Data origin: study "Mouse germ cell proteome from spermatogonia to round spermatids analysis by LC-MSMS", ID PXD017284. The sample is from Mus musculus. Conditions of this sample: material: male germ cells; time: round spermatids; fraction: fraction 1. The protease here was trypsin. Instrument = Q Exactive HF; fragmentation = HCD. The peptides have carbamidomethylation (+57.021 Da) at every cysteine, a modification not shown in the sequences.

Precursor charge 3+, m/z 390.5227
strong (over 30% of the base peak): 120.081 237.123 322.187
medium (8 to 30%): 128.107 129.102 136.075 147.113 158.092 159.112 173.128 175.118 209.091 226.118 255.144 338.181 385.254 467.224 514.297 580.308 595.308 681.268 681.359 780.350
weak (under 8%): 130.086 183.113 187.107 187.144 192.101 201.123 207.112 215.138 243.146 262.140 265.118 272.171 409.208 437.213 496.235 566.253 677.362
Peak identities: y1+ 175.118; y2+ 322.187; y3+ 437.213; y4+ 566.253; y6+ 780.350; y1-NH3+ 158.092; immonium F 120.081
Peptide matches: {"FNKVDEDFR": "99%"}
Mods: none
Formula: C52H76N14O17
Monoisotopic mass: 1168.5513 Da
Error: -4.3 ppm
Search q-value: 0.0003
Source protein: Cytoplasmic dynein 2 heavy chain 1 (Dync2h1, Q45VK7)
Neutral mass: 1168.546 Da